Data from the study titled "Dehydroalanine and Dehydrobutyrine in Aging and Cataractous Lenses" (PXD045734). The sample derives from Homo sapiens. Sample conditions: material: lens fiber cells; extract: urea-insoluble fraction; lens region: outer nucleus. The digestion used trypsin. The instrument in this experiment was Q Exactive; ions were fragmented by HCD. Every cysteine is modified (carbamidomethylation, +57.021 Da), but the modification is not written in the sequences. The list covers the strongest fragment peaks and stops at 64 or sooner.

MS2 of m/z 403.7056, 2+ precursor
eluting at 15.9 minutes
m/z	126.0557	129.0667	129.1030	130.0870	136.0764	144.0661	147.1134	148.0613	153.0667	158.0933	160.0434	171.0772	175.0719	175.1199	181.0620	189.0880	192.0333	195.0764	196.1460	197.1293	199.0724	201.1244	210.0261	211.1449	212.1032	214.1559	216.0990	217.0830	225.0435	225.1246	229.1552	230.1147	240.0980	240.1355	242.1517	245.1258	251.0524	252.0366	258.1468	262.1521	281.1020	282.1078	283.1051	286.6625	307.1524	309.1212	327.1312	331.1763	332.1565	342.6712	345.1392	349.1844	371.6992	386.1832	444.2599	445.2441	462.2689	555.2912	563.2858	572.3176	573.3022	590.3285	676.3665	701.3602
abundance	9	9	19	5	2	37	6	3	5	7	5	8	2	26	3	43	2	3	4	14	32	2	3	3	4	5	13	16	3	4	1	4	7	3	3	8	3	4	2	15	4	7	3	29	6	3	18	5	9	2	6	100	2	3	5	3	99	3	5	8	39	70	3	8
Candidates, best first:
1. DTQISSR - 0.99
Explained intensity: 71%; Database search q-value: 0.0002; Protein's organism: Homo sapiens; Precursor neutral mass: 805.397 Da
Peak labels: y3 = 349.1844, y4 = 462.2689, y5 = 590.3285, a2 = 189.0880, y5-NH3 = 573.3022, b2-H2O = 199.0724, y5-H2O++ = 286.6625, y1 = 175.1199, b3-H2O = 327.1312, b2 = 217.0830, y2 = 262.1521, y3-NH3 = 332.1565, y5-H2O = 572.3176, y2-NH3 = 245.1258, y1-NH3 = 158.0933, b3 = 345.1392, internal QI-CO = 214.1559, y3-H2O = 331.1763, y4-H2O = 444.2599, internal TQ-H2O = 212.1032, internal TQ = 230.1147, y4-NH3 = 445.2441, internal QI = 242.1517, internal IS = 201.1244, internal SS = 175.0719